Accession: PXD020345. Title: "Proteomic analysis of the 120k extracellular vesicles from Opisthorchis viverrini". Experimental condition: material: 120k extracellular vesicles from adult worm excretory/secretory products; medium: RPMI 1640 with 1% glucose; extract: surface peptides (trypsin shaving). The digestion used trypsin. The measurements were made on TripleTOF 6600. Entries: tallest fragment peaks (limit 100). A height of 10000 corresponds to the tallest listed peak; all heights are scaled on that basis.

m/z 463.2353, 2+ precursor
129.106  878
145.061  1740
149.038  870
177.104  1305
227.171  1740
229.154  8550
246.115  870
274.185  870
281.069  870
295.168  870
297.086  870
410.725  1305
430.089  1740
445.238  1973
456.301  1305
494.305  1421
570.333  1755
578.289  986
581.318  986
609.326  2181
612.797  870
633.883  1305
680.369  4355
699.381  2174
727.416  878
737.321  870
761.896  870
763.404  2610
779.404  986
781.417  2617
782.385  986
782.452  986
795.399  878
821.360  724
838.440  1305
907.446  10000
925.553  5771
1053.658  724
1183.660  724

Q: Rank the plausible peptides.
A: SGTADFLSK, 99%

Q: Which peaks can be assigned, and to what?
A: {"b2+": 145.061, "b3+": 246.115, "y8-H2O++": 410.725, "y4+": 494.305, "y5+": 609.326, "y6+": 680.369, "y7-H2O+": 763.404, "y7+": 781.417, "y8+": 838.440}

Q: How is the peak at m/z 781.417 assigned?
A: The peak at m/z 781.417 is assigned to y7+, which represents the last 7 residues (TADFLSK), charge 1+.